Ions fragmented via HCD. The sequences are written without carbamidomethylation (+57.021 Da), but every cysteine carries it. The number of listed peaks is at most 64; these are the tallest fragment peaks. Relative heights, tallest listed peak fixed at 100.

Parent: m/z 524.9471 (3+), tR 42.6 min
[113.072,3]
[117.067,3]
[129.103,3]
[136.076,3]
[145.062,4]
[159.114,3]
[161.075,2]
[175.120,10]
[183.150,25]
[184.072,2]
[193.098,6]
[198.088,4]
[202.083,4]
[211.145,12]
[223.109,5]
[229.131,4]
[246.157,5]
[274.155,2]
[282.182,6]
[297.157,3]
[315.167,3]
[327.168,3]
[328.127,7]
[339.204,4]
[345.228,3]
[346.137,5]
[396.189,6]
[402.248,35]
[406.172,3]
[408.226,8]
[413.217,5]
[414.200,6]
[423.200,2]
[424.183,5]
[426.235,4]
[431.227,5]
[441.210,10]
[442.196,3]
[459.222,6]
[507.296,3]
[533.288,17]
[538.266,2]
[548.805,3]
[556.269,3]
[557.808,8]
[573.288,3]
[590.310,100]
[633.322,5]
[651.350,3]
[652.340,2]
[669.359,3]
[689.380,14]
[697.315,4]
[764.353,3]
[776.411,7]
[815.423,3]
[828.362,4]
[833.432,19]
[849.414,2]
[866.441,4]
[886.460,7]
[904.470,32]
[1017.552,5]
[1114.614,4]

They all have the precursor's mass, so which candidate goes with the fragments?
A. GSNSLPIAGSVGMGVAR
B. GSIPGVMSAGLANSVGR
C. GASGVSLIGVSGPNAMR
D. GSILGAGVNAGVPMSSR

Answer A: GSNSLPIAGSVGMGVAR. Totals of matched b and y ions: 17 for A, 2 for B, 4 for C and 3 for D.

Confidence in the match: very high
Identified fragments: 175.120 y(1) +R, 246.157 y(2) +A, 345.228 y(3) +V, 402.248 y(4) +G, 533.288 y(5) +M, 590.310 y(6) +G, 689.380 y(7) +V, 776.411 y(8) +S, 833.432 y(9) +G, 904.470 y(10) +A, 1017.552 y(11) +I, 1114.614 y(12) +P, 557.808 y(12)++, 145.062 b(2) +GS, 346.137 b(4) +NS, 459.222 b(5) +L, 669.359 b(7) +PI, 229.131 y(2)-NH3, 573.288 y(6)-NH3, 815.423 y(9)-H2O, 886.460 y(10)-H2O, 548.805 y(12)-H2O++, 328.127 b(4)-H2O, 441.210 b(5)-H2O, 442.196 b(5)-NH3, 538.266 b(6)-H2O, 651.350 b(7)-H2O, 866.441 b(10)-H2O, 117.067 a(2), 431.227 a(5), 183.150 int. LP-CO, 184.072 int. SN-H2O, 202.083 int. SN, 211.145 int. LP, 282.182 int. PIA, 297.157 int. NSL-H2O, 315.167 int. NSL, 339.204 int. PIAG, 426.235 int. PIAGS